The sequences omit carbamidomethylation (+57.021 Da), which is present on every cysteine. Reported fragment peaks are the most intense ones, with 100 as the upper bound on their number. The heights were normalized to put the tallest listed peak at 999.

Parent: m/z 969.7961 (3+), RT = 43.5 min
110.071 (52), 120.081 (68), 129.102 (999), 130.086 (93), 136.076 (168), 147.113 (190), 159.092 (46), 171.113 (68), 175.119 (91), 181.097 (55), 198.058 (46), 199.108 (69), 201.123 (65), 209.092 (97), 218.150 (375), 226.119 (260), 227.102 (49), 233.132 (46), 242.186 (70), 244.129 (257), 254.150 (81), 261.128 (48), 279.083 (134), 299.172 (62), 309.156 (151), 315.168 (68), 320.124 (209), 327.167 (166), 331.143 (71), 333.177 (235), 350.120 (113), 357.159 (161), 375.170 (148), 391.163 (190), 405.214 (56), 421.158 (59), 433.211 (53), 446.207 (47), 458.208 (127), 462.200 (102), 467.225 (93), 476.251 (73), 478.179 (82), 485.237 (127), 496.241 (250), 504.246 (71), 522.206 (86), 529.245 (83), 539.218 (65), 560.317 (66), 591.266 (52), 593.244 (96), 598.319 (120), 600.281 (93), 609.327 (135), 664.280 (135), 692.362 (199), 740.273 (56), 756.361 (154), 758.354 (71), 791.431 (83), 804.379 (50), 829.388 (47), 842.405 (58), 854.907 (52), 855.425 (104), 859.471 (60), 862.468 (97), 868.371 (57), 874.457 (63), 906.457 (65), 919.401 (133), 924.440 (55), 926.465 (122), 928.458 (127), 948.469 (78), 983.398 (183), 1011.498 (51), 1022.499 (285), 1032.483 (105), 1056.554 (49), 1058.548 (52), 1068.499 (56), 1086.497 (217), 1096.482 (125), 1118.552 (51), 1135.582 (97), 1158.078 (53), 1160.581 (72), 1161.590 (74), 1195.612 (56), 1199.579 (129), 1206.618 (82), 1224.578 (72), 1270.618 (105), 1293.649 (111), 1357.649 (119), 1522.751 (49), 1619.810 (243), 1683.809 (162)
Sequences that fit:
1. DKMM[Oxidation]AAGFDIKPTQSAICAVM[Oxidation]LYDAK (prob. 95%)
Theoretical neutral mass: 2906.3686 Da | Precursor mass error: -0.7 ppm | Matched intensity: 85% | Species: Prevotella intermedia | Neutral mass: 2906.366 Da | Order not shown by the fragments: D1-K2, G7-F8, P12-Q14
Fragment matches: 129.10 -> y1-H2O | 218.15 -> y2 | 1022.50 -> y9-CH4SO | 226.12 -> b2-H2O | 244.13 -> b2 | 496.24 -> y4 | 1619.81 -> y15-CH4SO | 333.18 -> y3 | 1086.50 -> y9 | 320.12 -> internal-GFD | 692.36 -> y6-CH4SO | 147.11 -> y1 | 391.16 -> internal-AGFD | 983.40 -> b9 | 136.08 -> immonium Y | 327.17 -> internal-PTQ | 1683.81 -> y15 | 357.16 -> b3-H2O | 756.36 -> y6 | 309.16 -> internal-PTQ-H2O | 375.17 -> b3 | 609.33 -> y5 | 664.28 -> b6 | 279.08 -> internal-MM[Oxidation] | 919.40 -> b9-CH4SO | 1199.58 -> y10 | 485.24 -> internal-PTQSA | 458.21 -> b4-CH4SO | 1096.48 -> b10 | 926.47 -> y8 | 598.32 -> internal-PTQSAI | 1357.65 -> y12 | 350.12 -> internal-MM[Oxidation]A | 1293.65 -> y12-CH4SO | 1270.62 -> y11 | 1032.48 -> b10-CH4SO | 855.43 -> y7 | 862.47 -> y8-CH4SO | 1135.58 -> y10-CH4SO | 593.24 -> b5 | 130.09 -> y1-NH3 | 600.28 -> b6-CH4SO | 522.21 -> b4 | 791.43 -> y7-CH4SO | 529.25 -> b5-CH4SO | 478.18 -> internal-CAVM[Oxidation] | 1206.62 -> y11-CH4SO | 948.47 -> p-CH4SO+++ | 1161.59 -> b11-CH4SO 13C | 1224.58 -> b11 | 1160.58 -> b11-CH4SO | 331.14 -> internal-CAV | 242.19 -> internal-IK | 199.11 -> internal-PT | 171.11 -> internal-AV | 315.17 -> y3-H2O | 120.08 -> immonium F | 201.12 -> y2-NH3 | 539.22 -> internal-M[Oxidation]LYD | 906.46 -> y16++ | 874.46 -> y16-CH4SO++ | 421.16 -> internal-MM[Oxidation]AA | 842.41 -> y15++ | 868.37 -> b8 | 181.10 -> internal-PT-H2O | 433.21 -> internal-GFDI | 1158.08 -> y21++ | 854.91 -> b16++ | 1011.50 -> y18-H2O++ | 1522.75 -> y14-CH4SO | 227.10 -> b2-NH3 | 261.13 -> internal-M[Oxidation]L | 233.13 -> internal-M[Oxidation]L-CO

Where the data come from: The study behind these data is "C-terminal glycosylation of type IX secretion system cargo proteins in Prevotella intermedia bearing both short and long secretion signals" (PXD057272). Sample source (organism): Prevotella intermedia ATCC 25611 = DSM 20706. Experimental condition: strain: ATCC 25611; medium: brain-heart infusion and tryptic soy broth with hemin, vitamin K and cysteine; time: 24 h growth. Protein digestion was performed with trypsin. These spectra were measured on Orbitrap Fusion Lumos.